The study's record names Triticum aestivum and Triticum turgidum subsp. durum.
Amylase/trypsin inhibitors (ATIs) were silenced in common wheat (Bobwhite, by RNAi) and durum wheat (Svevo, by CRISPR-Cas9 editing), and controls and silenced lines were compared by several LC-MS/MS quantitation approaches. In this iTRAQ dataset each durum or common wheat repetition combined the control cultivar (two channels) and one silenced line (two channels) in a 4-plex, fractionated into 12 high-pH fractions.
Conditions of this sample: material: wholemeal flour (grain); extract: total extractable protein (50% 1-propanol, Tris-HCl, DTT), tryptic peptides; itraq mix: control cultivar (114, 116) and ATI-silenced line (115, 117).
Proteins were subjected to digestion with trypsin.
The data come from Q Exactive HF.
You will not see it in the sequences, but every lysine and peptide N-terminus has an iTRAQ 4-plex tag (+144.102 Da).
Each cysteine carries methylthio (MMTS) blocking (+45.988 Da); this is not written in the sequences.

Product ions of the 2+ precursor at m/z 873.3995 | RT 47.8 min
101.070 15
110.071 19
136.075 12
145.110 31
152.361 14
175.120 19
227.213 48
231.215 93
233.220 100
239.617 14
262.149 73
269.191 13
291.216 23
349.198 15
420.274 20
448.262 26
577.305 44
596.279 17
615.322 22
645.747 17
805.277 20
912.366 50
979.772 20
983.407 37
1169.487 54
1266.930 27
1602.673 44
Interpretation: FGVEWAGYEGEDSR
Conf.: confident
Elemental formula: C75[13C]3H108N19[15N]O26
Theoretical neutral mass: 1744.7815 Da
Intensity explained: 43%
Neutral mass: 1744.784 Da
Fragment assignments:
- 262.149: y2
- 1169.487: y10
- 912.366: y8
- 577.305: b4
- 983.407: y9
- 145.110: cleaved tag
- 448.262: b3
- 420.274: a3
- 175.120: y1
- 349.198: b2
- 136.075: imm(Y)